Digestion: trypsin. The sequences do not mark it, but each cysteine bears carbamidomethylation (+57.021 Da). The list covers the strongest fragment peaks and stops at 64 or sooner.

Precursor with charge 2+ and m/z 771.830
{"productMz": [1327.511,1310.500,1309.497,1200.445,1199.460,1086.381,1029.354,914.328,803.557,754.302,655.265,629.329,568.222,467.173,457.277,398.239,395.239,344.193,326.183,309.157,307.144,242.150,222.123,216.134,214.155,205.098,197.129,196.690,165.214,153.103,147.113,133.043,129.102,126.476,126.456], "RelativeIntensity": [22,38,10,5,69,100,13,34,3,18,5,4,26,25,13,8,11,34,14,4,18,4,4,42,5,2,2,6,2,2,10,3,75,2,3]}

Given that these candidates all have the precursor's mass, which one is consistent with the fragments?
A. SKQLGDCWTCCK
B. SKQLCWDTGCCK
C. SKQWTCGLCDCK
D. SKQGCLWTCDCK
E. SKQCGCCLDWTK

Answer: A (SKQLGDCWTCCK).

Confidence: 99%
Explained peaks: y1-H2O at 129.102, C(cam) immonium at 133.043, y1 at 147.113, QL-CO internal at 214.155, b2 at 216.134, QL internal at 242.150, y2 at 307.144, b3-H2O at 326.183, b3 at 344.193, b4 at 457.277, y3 at 467.173, y4 at 568.222, b6 at 629.329, y10-H2O^2 at 655.265, y5 at 754.302, y6 at 914.328, y7 at 1029.354, y8 at 1086.381, y9 at 1199.460, y10-NH3 at 1310.500, y10 at 1327.511